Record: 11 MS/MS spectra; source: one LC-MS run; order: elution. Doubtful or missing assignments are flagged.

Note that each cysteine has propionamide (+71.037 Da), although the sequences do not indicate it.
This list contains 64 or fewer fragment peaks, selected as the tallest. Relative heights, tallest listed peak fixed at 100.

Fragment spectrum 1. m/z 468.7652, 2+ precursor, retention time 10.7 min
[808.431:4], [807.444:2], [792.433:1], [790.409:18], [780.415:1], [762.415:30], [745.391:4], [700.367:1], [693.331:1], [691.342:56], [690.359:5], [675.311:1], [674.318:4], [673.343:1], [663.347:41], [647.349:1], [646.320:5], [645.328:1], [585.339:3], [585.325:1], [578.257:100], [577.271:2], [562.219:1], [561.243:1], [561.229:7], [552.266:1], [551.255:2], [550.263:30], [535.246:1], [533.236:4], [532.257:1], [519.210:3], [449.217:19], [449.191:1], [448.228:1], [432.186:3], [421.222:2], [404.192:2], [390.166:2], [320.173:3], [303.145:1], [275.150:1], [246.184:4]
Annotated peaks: 246.184 [y2]; 303.145 [b2-NH3]; 320.173 [b2]; 421.222 [a3]; 432.186 [b3-NH3]; 449.217 [b3]; 550.263 [a4]; 561.229 [b4-NH3]; 578.257 [b4]; 663.347 [a5]; 674.318 [b5-NH3]; 691.342 [b5]; 762.415 [a6]; 780.415 [y6]; 790.409 [b6]
Call: RYEEIVK [probable]
Elemental formula: C42H69N11O13
Matched intensity: 85%

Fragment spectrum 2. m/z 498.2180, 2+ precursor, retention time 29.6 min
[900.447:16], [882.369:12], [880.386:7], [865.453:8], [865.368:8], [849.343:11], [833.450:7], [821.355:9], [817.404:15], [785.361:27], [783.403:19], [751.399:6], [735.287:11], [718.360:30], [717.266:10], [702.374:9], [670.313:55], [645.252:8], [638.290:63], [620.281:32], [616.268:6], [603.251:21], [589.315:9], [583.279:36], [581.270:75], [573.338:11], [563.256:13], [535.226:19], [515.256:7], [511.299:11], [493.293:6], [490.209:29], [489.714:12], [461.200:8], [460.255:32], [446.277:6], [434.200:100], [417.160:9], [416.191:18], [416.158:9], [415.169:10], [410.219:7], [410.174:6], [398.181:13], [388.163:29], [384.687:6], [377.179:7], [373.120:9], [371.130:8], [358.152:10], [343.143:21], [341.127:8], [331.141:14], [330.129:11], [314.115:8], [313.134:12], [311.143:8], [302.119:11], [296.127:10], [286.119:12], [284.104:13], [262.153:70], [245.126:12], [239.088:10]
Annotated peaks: nothing assigned
Call: unknown

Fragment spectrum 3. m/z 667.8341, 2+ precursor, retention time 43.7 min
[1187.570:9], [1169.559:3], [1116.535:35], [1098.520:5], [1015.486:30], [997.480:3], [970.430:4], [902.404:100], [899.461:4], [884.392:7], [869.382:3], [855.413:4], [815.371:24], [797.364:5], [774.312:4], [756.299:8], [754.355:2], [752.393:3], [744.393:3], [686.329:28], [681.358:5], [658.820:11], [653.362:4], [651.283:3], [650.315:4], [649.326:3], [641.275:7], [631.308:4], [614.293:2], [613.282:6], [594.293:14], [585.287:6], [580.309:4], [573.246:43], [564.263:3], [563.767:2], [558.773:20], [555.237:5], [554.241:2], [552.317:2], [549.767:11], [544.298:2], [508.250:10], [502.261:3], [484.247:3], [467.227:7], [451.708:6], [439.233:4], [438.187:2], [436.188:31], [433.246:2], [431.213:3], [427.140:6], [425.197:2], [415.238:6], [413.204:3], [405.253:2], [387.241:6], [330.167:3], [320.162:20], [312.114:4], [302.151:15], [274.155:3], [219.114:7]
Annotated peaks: 219.114 [b2]; 484.247 [y7-H2O++]; 549.767 [y8-H2O++]; 554.241 [y4]; 558.773 [y8++]; 585.287 [y9-H2O++]; 594.293 [y9++]; 658.820 [parent-H2O++]; 1098.520 [y8-H2O]; 1116.535 [y8]; 1169.559 [y9-H2O]; 1187.570 [y9]
Call: FAMKRFYEDK [outside chance]

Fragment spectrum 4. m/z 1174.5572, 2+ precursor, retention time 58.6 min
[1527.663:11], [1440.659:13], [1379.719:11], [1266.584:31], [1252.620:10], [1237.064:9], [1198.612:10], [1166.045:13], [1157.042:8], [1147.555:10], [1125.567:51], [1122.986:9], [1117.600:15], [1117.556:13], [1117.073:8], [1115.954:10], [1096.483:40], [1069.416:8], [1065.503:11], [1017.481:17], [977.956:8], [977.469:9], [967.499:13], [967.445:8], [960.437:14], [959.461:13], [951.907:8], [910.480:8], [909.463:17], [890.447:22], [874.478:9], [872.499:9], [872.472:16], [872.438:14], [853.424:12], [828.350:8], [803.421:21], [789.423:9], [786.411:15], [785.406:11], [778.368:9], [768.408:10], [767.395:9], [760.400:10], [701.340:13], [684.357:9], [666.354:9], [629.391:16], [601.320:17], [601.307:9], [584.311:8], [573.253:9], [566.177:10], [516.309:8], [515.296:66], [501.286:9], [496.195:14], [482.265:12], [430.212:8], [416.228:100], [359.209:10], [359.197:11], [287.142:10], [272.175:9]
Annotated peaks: nothing assigned
Call: no peptide assigned

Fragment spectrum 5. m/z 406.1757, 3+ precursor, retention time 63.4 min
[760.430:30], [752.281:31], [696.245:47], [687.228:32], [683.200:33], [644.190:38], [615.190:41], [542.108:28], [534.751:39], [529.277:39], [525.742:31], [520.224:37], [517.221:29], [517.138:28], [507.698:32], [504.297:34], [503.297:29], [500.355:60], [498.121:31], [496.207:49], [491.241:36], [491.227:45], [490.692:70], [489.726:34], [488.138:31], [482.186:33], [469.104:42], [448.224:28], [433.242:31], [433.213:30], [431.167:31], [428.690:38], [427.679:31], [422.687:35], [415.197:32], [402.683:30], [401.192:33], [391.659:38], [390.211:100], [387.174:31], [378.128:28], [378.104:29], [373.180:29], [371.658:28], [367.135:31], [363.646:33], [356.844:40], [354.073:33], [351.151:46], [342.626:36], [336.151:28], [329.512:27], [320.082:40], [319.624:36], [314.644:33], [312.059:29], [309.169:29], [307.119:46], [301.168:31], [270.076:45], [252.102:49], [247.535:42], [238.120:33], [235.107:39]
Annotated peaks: nothing assigned
Call: none found

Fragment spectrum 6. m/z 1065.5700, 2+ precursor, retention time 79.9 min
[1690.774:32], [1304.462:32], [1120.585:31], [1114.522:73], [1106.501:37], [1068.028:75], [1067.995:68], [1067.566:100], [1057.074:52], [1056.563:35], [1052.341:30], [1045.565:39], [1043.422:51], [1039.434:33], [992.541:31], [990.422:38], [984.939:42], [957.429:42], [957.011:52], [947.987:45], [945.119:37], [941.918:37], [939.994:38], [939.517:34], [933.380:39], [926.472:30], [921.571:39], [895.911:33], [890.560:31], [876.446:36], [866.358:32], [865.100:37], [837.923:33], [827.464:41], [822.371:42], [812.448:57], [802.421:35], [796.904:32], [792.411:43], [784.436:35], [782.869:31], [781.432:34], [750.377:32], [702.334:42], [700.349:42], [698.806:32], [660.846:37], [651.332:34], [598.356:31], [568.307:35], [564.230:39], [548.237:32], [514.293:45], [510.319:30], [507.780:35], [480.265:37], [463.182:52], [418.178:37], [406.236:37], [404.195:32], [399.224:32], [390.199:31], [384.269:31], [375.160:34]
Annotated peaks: nothing assigned
Call: no confident match

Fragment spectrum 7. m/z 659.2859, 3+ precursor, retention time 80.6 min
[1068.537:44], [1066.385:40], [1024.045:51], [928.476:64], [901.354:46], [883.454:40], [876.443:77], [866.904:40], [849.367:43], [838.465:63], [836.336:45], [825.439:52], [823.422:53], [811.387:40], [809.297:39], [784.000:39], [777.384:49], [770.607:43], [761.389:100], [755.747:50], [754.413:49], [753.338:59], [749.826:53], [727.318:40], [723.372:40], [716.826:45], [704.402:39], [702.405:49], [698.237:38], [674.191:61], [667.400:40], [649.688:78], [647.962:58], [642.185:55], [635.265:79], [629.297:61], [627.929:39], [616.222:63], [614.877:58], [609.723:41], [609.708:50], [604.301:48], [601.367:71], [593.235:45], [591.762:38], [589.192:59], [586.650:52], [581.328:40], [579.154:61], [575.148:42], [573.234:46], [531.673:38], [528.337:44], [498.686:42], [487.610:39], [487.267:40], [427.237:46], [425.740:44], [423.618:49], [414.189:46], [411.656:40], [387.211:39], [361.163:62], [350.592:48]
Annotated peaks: nothing assigned
Call: unknown

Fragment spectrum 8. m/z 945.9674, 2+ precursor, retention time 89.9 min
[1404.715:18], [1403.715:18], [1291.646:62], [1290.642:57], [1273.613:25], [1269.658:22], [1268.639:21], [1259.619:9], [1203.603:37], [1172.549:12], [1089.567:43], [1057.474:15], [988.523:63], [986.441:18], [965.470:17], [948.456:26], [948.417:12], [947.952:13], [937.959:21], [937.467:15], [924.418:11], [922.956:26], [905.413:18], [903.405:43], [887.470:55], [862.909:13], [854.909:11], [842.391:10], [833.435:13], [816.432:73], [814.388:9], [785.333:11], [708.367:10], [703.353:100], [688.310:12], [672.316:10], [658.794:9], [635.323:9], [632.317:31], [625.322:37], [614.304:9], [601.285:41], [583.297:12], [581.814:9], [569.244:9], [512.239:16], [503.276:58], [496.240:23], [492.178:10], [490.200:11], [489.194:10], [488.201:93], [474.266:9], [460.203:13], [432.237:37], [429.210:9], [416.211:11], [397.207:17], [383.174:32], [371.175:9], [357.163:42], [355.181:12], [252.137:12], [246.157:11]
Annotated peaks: 503.276 [y4]; 614.304 [y5-H2O]; 632.317 [y5]; 903.405 [b8]; 988.523 [y8]
Call: NSQTNKTEEVKEENLK [outside chance]

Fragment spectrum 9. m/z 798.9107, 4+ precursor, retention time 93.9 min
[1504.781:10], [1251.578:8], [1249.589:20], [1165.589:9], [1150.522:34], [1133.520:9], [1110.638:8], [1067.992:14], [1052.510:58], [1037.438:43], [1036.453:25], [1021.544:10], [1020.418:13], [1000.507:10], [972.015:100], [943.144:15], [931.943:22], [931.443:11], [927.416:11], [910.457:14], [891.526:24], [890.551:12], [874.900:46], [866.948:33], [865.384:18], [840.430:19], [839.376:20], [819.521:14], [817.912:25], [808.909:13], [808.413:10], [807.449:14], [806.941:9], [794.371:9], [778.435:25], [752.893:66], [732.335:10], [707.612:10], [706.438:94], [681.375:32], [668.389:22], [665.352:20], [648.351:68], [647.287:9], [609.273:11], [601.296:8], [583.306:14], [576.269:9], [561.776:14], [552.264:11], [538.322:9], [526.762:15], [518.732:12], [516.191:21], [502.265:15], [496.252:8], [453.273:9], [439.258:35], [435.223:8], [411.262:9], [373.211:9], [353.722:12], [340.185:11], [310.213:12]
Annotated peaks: nothing assigned
Call: unassigned

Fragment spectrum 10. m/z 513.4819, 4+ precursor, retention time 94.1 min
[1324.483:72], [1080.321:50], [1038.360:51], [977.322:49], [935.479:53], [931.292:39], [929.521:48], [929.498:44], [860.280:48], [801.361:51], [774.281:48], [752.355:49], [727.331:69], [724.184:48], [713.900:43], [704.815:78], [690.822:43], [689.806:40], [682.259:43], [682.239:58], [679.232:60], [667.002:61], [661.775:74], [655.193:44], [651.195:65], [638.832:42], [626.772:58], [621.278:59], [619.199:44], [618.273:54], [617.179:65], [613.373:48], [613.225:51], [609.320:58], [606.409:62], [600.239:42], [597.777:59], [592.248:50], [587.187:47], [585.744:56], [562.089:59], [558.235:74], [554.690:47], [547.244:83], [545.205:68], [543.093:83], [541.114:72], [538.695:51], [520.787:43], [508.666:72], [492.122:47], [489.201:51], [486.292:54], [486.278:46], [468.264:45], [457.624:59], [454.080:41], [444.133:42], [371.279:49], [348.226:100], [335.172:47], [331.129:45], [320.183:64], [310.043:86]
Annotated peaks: nothing assigned
Call: no peptide assigned

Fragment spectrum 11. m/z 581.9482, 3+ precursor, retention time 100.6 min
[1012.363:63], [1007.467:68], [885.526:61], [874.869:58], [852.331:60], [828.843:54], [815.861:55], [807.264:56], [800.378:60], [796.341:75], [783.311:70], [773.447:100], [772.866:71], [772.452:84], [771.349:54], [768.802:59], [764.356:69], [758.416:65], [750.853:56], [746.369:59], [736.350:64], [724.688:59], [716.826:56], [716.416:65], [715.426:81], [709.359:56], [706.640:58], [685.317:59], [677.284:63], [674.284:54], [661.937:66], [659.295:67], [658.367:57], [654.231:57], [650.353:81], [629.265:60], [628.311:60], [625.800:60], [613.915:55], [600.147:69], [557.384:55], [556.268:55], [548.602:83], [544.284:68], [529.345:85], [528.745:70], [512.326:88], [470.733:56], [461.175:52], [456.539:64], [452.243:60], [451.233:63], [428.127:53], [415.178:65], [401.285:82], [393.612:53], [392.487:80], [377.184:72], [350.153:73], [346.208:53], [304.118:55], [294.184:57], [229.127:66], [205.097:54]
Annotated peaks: nothing assigned
Call: no reliable match

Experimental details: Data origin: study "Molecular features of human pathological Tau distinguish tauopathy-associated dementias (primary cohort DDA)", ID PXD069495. Sampled organism(s): Homo sapiens. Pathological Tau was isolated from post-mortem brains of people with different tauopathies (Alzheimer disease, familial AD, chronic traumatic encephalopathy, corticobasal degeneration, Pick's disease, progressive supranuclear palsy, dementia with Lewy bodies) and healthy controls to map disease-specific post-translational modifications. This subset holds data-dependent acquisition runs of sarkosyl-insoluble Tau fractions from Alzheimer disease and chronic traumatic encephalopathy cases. Sample conditions: material: cerebral cortex; clinical group: chronic traumatic encephalopathy; extract: sarkosyl-insoluble fraction. Proteins were cut into peptides with trypsin. Spectra were acquired on timsTOF Pro.